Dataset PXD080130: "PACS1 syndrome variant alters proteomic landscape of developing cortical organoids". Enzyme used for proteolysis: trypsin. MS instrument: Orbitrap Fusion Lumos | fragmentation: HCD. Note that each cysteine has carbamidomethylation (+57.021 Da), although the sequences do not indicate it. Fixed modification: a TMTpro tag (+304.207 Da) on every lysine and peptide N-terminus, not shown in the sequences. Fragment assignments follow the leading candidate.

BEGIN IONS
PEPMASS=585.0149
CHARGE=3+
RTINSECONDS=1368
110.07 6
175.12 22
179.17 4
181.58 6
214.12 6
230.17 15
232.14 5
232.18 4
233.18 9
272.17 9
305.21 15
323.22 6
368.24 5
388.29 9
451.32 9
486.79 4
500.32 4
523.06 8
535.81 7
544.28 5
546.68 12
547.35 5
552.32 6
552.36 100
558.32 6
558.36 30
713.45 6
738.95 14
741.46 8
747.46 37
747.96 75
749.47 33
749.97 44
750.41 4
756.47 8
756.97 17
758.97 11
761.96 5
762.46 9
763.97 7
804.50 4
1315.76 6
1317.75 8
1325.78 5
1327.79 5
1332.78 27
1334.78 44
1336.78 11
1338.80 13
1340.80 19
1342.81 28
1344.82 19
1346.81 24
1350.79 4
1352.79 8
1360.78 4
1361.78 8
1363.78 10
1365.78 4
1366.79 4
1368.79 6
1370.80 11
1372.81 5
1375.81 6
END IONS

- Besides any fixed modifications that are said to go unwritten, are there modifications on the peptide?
  Yes. To be listed: phosphorylation on S4.

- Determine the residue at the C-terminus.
  Residue: arginine (R).

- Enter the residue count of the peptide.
  A total of 7 residues.

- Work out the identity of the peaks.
  175.12 = y1+ +R | 368.24 = y3++ +QK | 1334.78 = y5+ +KS[+79.9663] | 804.50 = y4-H3PO4+ | 1317.75 = y5-NH3+ | 552.36 = precursor-H3PO4+++ | 305.21 = intact tag

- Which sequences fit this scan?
  GGKS[+79.9663]QKR
Probability: 0.98
Close rivals: none

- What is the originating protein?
  General transcription factor 3C polypeptide 1 (GTF3C1, Q12789), residues 1211 to 1217.